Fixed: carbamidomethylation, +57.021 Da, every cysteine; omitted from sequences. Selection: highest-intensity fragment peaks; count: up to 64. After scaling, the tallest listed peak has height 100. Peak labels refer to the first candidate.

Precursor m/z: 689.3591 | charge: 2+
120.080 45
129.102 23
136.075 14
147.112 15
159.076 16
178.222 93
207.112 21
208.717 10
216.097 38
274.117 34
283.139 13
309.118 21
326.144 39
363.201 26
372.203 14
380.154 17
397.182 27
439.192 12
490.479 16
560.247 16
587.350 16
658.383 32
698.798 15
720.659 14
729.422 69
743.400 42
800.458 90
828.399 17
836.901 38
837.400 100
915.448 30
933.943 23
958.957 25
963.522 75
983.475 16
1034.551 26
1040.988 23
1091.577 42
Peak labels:
ion	m/z
y5	587.350
y6	658.383
y7	729.422
y8	800.458
y9	963.522
y10	1034.551
y11	1091.577
b2	159.076
b3	216.097
b5-H2O	326.144
b6-H2O	397.182
b7-H2O	560.247
Imm-Y	136.075
Rank 1: SAGAGAYAAAVEALR 99%
Modifications: none; Molecular formula: C59H96N18O20; Mass error: -0.9 ppm; Intensity explained: 42%; Observed mass: 1376.704 Da; Residues the ladder does not order: S1-A2, V11-R15

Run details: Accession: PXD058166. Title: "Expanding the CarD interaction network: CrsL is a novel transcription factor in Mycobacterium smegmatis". Sample origin: Mycolicibacterium smegmatis. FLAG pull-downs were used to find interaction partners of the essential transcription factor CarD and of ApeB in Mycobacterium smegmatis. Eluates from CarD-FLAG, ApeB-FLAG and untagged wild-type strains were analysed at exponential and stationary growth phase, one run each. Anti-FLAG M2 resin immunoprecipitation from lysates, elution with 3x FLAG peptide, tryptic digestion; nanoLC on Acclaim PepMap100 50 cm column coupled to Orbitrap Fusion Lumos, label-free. Protease: trypsin. Instrument: Orbitrap Fusion Lumos; fragmentation: HCD.